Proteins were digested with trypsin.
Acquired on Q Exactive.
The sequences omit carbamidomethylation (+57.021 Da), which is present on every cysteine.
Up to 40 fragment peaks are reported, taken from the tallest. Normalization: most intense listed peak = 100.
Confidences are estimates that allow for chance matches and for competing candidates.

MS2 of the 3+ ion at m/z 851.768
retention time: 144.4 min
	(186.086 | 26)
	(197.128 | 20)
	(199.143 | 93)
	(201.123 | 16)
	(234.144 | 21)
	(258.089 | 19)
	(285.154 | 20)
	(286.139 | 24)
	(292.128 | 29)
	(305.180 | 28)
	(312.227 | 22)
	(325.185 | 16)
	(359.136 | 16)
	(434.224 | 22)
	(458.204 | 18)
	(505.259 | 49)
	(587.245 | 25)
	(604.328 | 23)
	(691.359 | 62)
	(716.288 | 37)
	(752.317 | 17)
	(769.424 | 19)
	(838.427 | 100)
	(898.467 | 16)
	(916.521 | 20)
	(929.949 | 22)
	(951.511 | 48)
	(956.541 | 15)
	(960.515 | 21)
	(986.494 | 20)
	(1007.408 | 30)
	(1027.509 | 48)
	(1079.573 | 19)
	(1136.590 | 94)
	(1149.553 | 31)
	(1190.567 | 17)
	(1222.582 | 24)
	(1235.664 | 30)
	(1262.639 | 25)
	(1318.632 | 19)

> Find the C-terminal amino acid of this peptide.
K, lysine.

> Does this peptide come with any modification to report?
No, nothing to report.

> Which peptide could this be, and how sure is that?
VVLPCTVEEYQVGQLFSVAEASK
Probability correct: 0.99
Other possibilities: none

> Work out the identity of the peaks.
186.09 int GQ, 199.14 b2, 201.12 int TV, 234.14 y2, 258.09 int PC, 285.15 int QVG, 292.13 int YQ, 305.18 y3, 312.23 b3, 359.14 int PCT, 434.22 y4, 458.20 int PCTV, 505.26 y5, 587.25 int PCTVE, 604.33 y6, 691.36 y7, 716.29 int PCTVEE, 769.42 b7, 838.43 y8, 898.47 b8, 951.51 y9, 1027.51 b9, 1079.57 y10, 1136.59 y11, 1190.57 b10, 1235.66 y12, 1318.63 b11

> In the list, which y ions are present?
y2, y3, y4, y5, y6, y7, y8, y9, y10, y11 and y12.

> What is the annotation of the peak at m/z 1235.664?
The ion at m/z 1235.664 is y12, corresponding to the last 12 residues (VGQLFSVAEASK), charge 1+.

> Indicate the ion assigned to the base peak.
The annotation at m/z 838.427 is y8, which stands for the last 8 residues (FSVAEASK), charge 1+.

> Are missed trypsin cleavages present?
Missed sites: 0.